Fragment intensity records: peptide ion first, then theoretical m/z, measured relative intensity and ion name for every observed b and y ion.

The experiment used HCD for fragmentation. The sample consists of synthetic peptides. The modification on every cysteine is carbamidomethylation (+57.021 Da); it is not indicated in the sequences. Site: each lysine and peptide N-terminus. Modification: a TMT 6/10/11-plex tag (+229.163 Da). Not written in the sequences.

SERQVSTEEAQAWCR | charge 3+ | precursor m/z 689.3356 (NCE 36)
175.119 100 y1
301.677 37 b3(2+)
335.150 22 y2
365.706 17 b4(2+)
446.245 19 b2
521.229 14 y3
573.801 35 b8(2+)
592.266 26 y4
602.346 13 b3
638.323 57 b9(2+)
673.841 25 b10(2+)
720.325 23 y5
737.870 51 b11(2+)
773.389 36 b12(2+)
791.362 40 y6
920.404 31 y7
1237.527 12 y10

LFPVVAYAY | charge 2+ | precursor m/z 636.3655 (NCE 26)
182.081 7 y1
253.118 12 y2
416.182 3 y3
490.323 5 b2
686.444 28 b4
785.512 33 b5
856.549 100 b6
1019.613 19 b7
1090.650 4 b8

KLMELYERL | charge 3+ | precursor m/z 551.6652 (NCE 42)
132.102 5 y1
288.203 21 y2
294.218 25 b1(2+)
350.760 26 b2(2+)
416.280 25 b3(2+)
417.246 3 y3
480.801 100 b4(2+)
537.343 65 b5(2+)
580.309 19 y4
587.428 5 b1
618.875 24 b6(2+)
683.396 24 b7(2+)
693.393 59 y5
700.512 2 b2
822.436 8 y6
953.476 18 y7
960.595 6 b4
1066.560 10 y8
1073.679 4 b5

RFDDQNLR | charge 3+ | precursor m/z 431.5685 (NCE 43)
175.119 71 y1
193.639 25 b1(2+)
267.173 2 b2(2+)
288.203 21 y2
324.687 74 b3(2+)
382.200 100 b4(2+)
386.271 4 b1
402.246 19 y3
446.230 20 b5(2+)
503.251 18 b6(2+)
530.305 27 y4
533.340 2 b2
559.793 3 b7(2+)
645.331 12 y5
648.367 4 b3
760.358 4 y6
763.394 8 b4
891.452 2 b5
907.427 5 y7
1005.495 2 b6

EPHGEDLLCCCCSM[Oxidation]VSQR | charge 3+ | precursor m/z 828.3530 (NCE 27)
175.119 9 y1
297.166 5 b3(2+)
303.178 7 y2
325.677 3 b4(2+)
359.213 11 b1
390.210 37 y3
447.711 96 b6(2+)
456.266 1 b2
489.278 9 y4
504.253 100 b7(2+)
522.207 3 y8(2+)
560.795 39 b8(2+)
593.324 11 b3
602.222 7 y9(2+)
636.313 4 y5
640.811 21 b9(2+)
682.238 16 y10(2+)
720.826 5 b10(2+)
723.345 11 y6
738.780 3 y11(2+)
779.389 3 b5
795.322 3 y12(2+)
800.841 8 b11(2+)
880.857 4 b12(2+)
883.376 12 y7
894.415 9 b6
924.373 5 b13(2+)
997.890 5 b14(2+)
1007.500 8 b7
1043.407 13 y8
1047.425 10 b15(2+)
1120.584 13 b8
1203.437 16 y9
1363.468 16 y10
1476.552 6 y11